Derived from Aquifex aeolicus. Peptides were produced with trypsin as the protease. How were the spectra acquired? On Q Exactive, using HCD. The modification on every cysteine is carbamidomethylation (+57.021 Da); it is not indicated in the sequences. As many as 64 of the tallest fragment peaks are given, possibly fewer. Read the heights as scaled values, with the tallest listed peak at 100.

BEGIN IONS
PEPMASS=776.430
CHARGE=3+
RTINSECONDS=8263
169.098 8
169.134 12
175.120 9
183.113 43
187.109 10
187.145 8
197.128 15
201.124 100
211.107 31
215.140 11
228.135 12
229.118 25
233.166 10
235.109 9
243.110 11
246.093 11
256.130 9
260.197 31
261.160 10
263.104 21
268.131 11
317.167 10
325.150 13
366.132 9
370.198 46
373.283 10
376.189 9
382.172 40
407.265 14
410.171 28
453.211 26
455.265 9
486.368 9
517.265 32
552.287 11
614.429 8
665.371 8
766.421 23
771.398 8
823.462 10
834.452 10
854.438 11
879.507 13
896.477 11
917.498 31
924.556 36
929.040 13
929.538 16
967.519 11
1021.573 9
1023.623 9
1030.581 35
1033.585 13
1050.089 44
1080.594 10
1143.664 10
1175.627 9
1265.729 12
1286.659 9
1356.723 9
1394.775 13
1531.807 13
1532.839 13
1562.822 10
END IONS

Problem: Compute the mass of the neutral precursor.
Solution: A neutral mass of 2326.268 Da follows from (m/z − 1.00728) × 3.

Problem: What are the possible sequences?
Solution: EVGGGAVLLHENQVFYQLILK
Est. probability: 99%

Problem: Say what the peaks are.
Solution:
187.15  y3^2
201.12  a2
211.11  b2-18
228.14  internal-QV
229.12  b2
243.11  internal-NQ
260.20  y2
268.13  b3-18
325.15  b4-18
373.28  y3
382.17  b5-18
453.21  b6-18
486.37  y4
552.29  b7-18
614.43  y5
665.37  b8-18
766.42  y12^2
879.51  y14^2
924.56  y7
929.04  y15^2
929.54  y15^2+i
1021.57  y18^2
1023.62  y8
1050.09  y19^2
1265.73  y10
1286.66  b13-18
1394.78  y11

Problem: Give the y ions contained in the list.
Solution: y2, y3, y4, y5, y7, y8, y10, y11, y12, y14, y15, y18 and y19.